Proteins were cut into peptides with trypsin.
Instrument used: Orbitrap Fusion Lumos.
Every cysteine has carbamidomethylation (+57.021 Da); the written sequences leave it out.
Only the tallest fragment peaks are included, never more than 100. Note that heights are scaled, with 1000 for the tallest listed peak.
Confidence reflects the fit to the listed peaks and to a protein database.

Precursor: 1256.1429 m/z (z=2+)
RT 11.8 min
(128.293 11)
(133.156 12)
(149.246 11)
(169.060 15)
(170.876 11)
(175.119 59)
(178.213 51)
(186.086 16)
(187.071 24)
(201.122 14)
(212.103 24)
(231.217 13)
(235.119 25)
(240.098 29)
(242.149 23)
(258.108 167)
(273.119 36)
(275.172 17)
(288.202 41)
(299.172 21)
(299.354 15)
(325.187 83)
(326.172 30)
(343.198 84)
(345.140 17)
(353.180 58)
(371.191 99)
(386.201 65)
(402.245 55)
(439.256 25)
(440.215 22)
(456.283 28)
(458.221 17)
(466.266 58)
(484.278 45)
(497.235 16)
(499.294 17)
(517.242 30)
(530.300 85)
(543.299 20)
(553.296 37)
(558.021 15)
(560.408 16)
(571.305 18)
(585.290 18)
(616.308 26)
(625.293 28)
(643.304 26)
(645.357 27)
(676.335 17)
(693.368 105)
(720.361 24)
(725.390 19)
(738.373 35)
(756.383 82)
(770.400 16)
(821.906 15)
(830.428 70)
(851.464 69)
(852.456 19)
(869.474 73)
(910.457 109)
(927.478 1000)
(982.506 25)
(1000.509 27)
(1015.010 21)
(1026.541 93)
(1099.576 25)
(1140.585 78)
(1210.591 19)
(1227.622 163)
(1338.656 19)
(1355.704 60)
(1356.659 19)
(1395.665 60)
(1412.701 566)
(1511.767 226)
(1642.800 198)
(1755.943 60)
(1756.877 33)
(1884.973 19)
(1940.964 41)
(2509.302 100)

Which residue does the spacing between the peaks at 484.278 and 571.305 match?
Subtraction gives 87.027, which matches the residue mass of serine (S) (87.032).

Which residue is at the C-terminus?
R = arginine.

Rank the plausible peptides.
EGAILSGQLMVGQSNVPHYQNLR (0.99)

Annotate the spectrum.
y1 +R	175.119
y2 +L	288.202
y3 +N	402.245
y4 +Q	530.300
y5 +Y	693.368
y6 +H	830.428
y7 +P	927.478
y8 +V	1026.541
y9 +N	1140.585
y10 +S	1227.622
y12 +GQ	1412.701
y13 +V	1511.767
y14 +M	1642.800
y14 2+	821.906
y17 +GQL	1940.964
b2 +EG	187.071
b3 +A	258.108
b4 +I	371.191
b5 +L	484.278
b6 +S	571.305
b8 +GQ	756.383
b9 +L	869.474
b10 +M	1000.509
b11 +V	1099.576
y5-NH3	676.335
y7-NH3	910.457
y10-NH3	1210.591
y11-NH3	1338.656
y12-NH3	1395.665
b2-H2O	169.060
b3-H2O	240.098
b4-H2O	353.180
b5-H2O	466.266
b6-H2O	553.296
b8-H2O	738.373
b9-H2O	851.464
b9-NH3	852.456
b10-H2O	982.506
a4	343.198
a5	456.283
internal-GQ	186.086
internal-LS	201.122
internal-PH	235.119
internal-QL	242.149
internal-SGQ	273.119
internal-GQL	299.172
internal-LSGQ	386.201

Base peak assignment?
Ion: y7. m/z: 927.478. Corresponds to the last 7 residues (PHYQNLR), charge 1+.